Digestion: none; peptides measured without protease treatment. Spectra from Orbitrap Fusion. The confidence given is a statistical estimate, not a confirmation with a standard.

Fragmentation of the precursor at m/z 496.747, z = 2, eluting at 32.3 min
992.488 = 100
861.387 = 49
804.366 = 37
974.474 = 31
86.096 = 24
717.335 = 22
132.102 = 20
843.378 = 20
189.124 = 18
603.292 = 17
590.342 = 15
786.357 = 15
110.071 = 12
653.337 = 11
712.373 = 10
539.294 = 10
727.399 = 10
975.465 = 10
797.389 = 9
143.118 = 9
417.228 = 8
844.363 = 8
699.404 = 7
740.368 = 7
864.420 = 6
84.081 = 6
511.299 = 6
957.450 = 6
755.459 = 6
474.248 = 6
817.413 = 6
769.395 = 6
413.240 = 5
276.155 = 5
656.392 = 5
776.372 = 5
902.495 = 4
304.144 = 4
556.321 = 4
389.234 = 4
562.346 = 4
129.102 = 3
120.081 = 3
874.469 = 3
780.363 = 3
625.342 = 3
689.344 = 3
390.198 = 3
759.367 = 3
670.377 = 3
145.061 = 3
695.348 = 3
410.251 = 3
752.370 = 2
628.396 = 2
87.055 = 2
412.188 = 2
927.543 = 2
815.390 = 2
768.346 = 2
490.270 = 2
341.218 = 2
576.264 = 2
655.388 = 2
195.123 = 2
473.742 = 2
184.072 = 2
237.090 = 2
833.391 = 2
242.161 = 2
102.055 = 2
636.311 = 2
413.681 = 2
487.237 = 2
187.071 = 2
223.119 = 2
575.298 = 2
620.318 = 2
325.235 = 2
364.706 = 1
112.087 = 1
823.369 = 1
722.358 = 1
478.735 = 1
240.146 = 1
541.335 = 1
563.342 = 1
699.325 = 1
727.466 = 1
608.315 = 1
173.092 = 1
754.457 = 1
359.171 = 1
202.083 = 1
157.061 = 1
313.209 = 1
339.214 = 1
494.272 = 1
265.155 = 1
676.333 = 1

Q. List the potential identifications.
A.
1) RM(+15.99)IGENSGL [99%]

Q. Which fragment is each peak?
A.
y1 132.102
y2 189.124
y3 276.155
y4 390.198
y6 576.264
y7 689.344
b2 304.144
b3 417.228
b4 474.248
b5 603.292
b6 717.335
b6 2+ 359.171
b7 804.366
b8 861.387
b2-CH4SO 240.146
b4-CH4SO 410.251
b5-CH4SO 539.294
b6-CH4SO 653.337
b6-H2O 699.325
b7-CH4SO 740.368
b7-H2O 786.357
b8-CH4SO 797.389
b8-H2O 843.378
b8-NH3 844.363
a3 389.234
a5 575.298
a7 776.372
a8 833.391
p 992.488
imm. L/I 86.096
imm. N 87.055
imm. E 102.055
imm. R-NH3 112.087
Probably co-isolated: SSM(+15.99)EKPPSL (2+), giving y4 413.240, y5 541.335, y6 670.377, y7 817.413